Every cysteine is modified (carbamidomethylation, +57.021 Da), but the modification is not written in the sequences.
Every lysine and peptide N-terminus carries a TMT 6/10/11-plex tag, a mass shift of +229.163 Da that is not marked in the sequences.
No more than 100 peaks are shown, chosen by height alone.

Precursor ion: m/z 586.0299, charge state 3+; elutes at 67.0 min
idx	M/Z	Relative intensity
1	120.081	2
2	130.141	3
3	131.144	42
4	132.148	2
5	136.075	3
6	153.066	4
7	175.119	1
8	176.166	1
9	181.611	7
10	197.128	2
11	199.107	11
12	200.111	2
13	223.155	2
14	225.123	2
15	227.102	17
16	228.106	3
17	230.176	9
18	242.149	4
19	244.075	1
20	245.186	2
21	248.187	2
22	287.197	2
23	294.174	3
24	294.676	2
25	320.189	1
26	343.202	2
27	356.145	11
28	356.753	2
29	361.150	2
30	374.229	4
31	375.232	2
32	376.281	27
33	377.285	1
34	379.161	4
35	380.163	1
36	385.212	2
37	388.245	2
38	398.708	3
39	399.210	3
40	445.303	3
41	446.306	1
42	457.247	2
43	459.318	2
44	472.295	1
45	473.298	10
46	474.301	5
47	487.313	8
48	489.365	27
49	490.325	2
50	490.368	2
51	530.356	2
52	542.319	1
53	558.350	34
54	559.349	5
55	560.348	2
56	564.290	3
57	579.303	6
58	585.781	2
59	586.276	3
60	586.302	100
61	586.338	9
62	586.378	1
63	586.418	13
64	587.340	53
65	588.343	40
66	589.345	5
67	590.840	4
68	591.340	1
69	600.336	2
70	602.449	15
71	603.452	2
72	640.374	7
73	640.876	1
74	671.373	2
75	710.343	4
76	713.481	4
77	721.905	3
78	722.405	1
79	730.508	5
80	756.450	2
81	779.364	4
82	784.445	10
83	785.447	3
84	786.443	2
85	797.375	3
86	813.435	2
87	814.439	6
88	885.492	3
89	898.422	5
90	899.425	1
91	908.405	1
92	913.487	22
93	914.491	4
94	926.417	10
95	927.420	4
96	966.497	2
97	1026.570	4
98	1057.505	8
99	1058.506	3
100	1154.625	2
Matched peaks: {"131.144": "reporter ion", "558.350": "b4+", "376.281": "y1+", "489.365": "y2+", "913.487": "b7+", "602.449": "y3+", "784.445": "b6+", "487.313": "b3+", "730.508": "y4+", "559.349": "b4+ isotope", "914.491": "b7+ isotope", "1026.570": "b8+", "713.481": "y4-NH3+", "785.447": "b6+ isotope", "885.492": "a7+", "130.141": "reporter ion", "388.245": "b2+", "560.348": "b4+ 2nd isotope", "490.368": "y2+ isotope", "245.186": "y2++", "530.356": "a4+", "287.197": "b1+", "603.452": "y3+ isotope", "786.443": "b6+ 2nd isotope", "756.450": "a6+", "132.148": "reporter ion isotope", "459.318": "a3+", "1154.625": "b9+", "377.285": "y1+ isotope"}
Ranked matches:
1. GTVAPEELQLIK [very strong, 99%]
Calculated mass: 1755.0548 Da; Backbone bonds with an ion: 10 of 11; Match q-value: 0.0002; Organism: Escherichia coli; Observed mass: 1755.068 Da; Stretches of unproven order: P5-E6

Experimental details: The analysed material came from Escherichia coli. The sample: strain: DH5-alpha; material: cell lysate digest; medium: LB broth. The protease used was trypsin. Spectra from Orbitrap Fusion, fragmentation method HCD.